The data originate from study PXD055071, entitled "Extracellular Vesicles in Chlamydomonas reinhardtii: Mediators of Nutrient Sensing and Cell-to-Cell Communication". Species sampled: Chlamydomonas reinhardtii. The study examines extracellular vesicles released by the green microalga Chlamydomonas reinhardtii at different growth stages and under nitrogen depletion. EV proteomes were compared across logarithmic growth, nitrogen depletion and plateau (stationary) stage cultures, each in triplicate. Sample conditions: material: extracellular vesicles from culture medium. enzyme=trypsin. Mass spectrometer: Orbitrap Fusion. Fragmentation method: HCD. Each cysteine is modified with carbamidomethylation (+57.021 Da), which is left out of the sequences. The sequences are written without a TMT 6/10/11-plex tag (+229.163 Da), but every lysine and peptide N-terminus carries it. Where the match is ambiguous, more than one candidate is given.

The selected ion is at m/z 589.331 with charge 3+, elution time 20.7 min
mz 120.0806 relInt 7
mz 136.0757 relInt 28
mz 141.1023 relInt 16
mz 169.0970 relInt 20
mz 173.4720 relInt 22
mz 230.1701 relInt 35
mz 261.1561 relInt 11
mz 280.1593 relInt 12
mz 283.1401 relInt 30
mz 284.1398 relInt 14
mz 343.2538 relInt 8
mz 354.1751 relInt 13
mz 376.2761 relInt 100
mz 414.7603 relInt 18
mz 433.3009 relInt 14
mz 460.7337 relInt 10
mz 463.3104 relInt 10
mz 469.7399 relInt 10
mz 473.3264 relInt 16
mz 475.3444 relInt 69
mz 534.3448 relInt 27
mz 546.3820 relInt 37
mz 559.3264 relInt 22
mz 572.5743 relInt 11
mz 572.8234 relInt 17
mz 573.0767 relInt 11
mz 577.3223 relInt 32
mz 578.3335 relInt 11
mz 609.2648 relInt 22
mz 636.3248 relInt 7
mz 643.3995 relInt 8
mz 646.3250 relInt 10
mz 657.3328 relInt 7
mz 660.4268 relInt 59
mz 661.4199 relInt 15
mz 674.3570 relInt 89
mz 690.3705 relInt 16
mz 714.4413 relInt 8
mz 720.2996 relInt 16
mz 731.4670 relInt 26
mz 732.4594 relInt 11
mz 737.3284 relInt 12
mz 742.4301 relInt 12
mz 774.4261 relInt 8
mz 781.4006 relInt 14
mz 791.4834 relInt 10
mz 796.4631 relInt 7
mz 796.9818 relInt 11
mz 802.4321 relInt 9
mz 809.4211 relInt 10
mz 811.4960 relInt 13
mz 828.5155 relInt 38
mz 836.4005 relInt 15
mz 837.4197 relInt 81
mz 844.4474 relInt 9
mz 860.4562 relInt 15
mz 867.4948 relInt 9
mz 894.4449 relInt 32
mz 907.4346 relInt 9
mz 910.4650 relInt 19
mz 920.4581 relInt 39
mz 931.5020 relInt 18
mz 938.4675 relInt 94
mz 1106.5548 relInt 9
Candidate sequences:
1. LTDDYTPANAVK, probability 99%
Mods: only the fixed ones | Elemental formula: C73[13C]8H130N16[15N]2O25 | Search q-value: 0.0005 | From protein: Chitinase (CHLRE_01g002787v5, A0A2K3E4S5) | Species: Chlamydomonas reinhardtii | Measured neutral mass: 1764.971 Da | Residues the ladder does not order: T2-D3
Labelled peaks: 376.2761 -> y1; 475.3444 -> y2; 546.3820 -> y3; 660.4268 -> y4; 731.4670 -> y5; 828.5155 -> y6; 414.7603 -> y6++; 343.2538 -> b1; 559.3264 -> b3; 674.3570 -> b4; 837.4197 -> b5; 938.4675 -> b6; 1106.5548 -> b8; 643.3995 -> y4-NH3; 714.4413 -> y5-NH3; 811.4960 -> y6-NH3; 920.4581 -> b6-H2O; 809.4211 -> a5; 141.1023 -> internal PA-CO; 169.0970 -> internal PA; 283.1401 -> internal PAN; 354.1751 -> internal PANA; 136.0757 -> immonium Y; 230.1701 -> whole tag